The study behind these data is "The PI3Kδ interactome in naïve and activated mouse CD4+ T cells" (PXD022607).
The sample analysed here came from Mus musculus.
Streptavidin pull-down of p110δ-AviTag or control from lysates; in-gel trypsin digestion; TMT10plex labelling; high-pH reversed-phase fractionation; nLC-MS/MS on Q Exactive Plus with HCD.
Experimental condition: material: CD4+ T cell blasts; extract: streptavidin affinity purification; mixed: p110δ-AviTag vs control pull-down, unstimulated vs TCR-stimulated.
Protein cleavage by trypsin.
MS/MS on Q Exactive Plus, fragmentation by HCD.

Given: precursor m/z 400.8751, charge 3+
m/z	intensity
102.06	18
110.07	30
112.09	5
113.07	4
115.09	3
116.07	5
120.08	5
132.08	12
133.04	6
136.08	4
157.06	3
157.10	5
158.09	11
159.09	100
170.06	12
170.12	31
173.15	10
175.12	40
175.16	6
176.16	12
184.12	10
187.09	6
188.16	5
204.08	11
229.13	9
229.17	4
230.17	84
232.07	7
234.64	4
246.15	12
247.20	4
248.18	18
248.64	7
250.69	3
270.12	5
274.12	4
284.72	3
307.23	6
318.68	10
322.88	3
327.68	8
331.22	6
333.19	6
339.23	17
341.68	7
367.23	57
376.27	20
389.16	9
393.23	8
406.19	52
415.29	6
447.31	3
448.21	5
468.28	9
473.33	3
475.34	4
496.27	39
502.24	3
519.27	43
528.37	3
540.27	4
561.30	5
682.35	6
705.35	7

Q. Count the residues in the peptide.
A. Its length is 7 residues.

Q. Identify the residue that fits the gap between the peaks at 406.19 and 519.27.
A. Measured gap 113.08 versus residue mass 113.08: a match to leucine or isoleucine (L/I).

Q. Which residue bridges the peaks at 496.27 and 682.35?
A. Difference 186.08, in line with tryptophan (W) (residue mass 186.08).

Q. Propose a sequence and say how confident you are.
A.
- (tmt)-HEWLC(cam)AR (99%)

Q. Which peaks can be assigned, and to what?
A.
102.06 → immonium E
110.07 → immonium H
112.09 → immonium R-NH3
133.04 → immonium C(cam)
158.09 → y1-NH3
159.09 → immonium W
175.12 → y1
184.12 → b1^2+
204.08 → internal C(cam)A-CO
229.13 → y2-NH3
230.17 → whole tag
232.07 → internal C(cam)A
246.15 → y2
248.64 → b2^2+
274.12 → internal LC(cam)
339.23 → a1
341.68 → b3^2+
367.23 → b1
389.16 → y3-NH3
406.19 → y3
468.28 → a2
496.27 → b2
502.24 → y4-NH3
519.27 → y4
682.35 → b3
705.35 → y5

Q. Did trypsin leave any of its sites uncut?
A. None present.

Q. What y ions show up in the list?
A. y1, y2, y3, y4 and y5.

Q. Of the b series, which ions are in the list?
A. b1, b2 and b3.

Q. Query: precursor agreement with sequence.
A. theoretical_mz=400.8764; error=-3.1 ppm.